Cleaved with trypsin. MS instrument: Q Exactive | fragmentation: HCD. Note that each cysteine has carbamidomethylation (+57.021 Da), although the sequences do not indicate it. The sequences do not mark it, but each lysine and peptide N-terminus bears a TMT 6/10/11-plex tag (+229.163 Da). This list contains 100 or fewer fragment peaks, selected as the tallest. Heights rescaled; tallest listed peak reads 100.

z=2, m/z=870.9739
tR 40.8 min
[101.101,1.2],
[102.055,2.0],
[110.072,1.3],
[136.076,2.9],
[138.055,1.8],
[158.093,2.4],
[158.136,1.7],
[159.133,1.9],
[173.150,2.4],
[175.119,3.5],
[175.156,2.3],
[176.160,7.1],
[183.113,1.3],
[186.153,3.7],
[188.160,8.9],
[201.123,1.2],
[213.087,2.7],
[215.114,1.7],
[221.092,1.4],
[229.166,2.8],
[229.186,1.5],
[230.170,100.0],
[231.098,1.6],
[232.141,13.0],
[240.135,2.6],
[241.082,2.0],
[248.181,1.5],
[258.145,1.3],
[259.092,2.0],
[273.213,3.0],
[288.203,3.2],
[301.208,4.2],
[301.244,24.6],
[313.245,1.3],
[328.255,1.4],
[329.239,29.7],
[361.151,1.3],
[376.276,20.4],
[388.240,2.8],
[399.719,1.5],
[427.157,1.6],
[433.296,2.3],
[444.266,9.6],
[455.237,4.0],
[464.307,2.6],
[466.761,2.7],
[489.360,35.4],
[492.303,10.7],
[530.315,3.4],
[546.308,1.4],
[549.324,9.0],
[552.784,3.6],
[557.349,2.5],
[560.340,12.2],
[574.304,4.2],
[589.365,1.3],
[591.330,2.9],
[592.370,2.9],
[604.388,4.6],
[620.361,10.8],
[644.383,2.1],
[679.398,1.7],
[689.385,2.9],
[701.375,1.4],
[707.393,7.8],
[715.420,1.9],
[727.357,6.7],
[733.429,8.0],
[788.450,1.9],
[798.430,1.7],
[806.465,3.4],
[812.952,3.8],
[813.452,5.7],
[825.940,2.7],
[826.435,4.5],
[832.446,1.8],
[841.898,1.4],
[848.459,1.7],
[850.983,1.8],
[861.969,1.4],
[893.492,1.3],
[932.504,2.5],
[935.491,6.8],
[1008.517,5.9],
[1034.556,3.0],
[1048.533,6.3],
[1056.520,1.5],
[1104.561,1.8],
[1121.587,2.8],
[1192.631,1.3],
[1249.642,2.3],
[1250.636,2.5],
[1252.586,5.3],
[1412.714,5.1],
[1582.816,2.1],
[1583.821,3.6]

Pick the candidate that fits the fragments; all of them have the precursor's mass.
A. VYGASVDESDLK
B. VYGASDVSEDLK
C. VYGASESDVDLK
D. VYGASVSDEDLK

It is D, VYGASVSDEDLK. The counts of b and y ions that match are 16 for A, 16 for B, 14 for C and 20 for D.

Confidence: almost certain, 99%
Peaks accounted for: 376.276 y1 | 489.360 y2 | 604.388 y3 | 733.429 y4 | 848.459 y5 | 935.491 y6 | 1034.556 y7 | 1121.587 y8 | 1192.631 y9 | 1249.642 y10 | 1412.714 y11 | 329.239 b1 | 492.303 b2 | 549.324 b3 | 620.361 b4 | 707.393 b5 | 806.465 b6 | 893.492 b7 | 1008.517 b8 | 1252.586 b10 | 715.420 y4-H2O | 1104.561 y8-NH3 | 552.784 y8-NH3++ | 689.385 b5-H2O | 788.450 b6-H2O | 301.244 a1 | 464.307 a2 | 592.370 a4 | 679.398 a5 | 861.969 p-H2O++ | 221.092 YG internal | 240.135 ASV-H2O internal | 258.145 ASV internal | 102.055 imm E | 136.076 imm Y | 230.170 tag ion | 1250.636 y10 iso1